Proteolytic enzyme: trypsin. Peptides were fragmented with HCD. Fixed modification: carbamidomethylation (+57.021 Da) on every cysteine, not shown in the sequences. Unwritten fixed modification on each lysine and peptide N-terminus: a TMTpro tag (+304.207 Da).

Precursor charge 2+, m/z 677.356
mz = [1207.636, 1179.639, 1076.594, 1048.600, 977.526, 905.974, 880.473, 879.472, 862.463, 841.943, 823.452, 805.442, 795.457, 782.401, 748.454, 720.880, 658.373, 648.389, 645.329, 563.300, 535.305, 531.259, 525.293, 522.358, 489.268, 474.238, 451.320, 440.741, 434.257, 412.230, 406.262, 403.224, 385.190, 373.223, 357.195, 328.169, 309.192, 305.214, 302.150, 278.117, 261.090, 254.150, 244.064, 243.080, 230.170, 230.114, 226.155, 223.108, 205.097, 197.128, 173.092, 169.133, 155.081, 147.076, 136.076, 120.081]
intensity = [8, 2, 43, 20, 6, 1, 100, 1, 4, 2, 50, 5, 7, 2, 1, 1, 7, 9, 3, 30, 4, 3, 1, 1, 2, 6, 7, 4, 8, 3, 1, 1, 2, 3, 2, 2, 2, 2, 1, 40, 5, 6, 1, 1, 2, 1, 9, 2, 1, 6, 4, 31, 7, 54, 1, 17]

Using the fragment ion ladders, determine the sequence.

Precursor (2+) at m/z 677.356: neutral mass 1352.697 Da.

y ladder, read from the C-terminal end, beginning with water plus a proton (19.018):
y1 147.076: +128.058 = Q
y2 278.117: +131.041 = M
y4 474.238: +196.121 = maybe P + V; order not shown
y5 531.259: +57.021 = G
Step from the final y ion to the whole peptide (MH+): 822.45 = an unread stretch

The b series is read from the N-terminus and starts from a proton (1.007):
b1 434.257: +433.250 = E with the terminal +304.21
b2 563.300: +129.043 = E
b4 823.452: +260.152 = maybe F + L/I; order not shown
b5 880.473: +57.021 = G
b6 977.526: +97.053 = P
b7 1076.594: +99.068 = V
b8 1207.636: +131.042 = M
From the end of the b ladder to the whole peptide (MH+, less water): 128.06 = Q

Sequence with mass gaps: EE[gap 260.152]GPVMQ.

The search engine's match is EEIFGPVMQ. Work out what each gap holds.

260.152: IF, 260.152 by calculation
Peptide mass: 1352.697 Da (calculated).

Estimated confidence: 99%
Assigned peaks: 880.47 (b5+); 147.08 (y1+); 823.45 (b4+); 1076.59 (b7+); 278.12 (y2+); 169.13 (int PV-CO); 563.30 (b2+); 1048.60 (a7+); 120.08 (immonium F); 648.39 (a3+); 434.26 (b1+); 1207.64 (b8+); 155.08 (int GP); 795.46 (a4+); 658.37 (b3-H2O+); 977.53 (b6+); 197.13 (int PV); 254.15 (int GPV); 474.24 (y4+); 261.09 (y2-NH3+); 805.44 (b4-H2O+); 862.46 (b5-H2O+); 535.31 (a2+); 531.26 (y5+); 385.19 (int GPVM); 305.21 (cleaved tag); 328.17 (int PVM); 1179.64 (a8+); 302.15 (int FGP); 406.26 (a1+); 205.10 (int FG)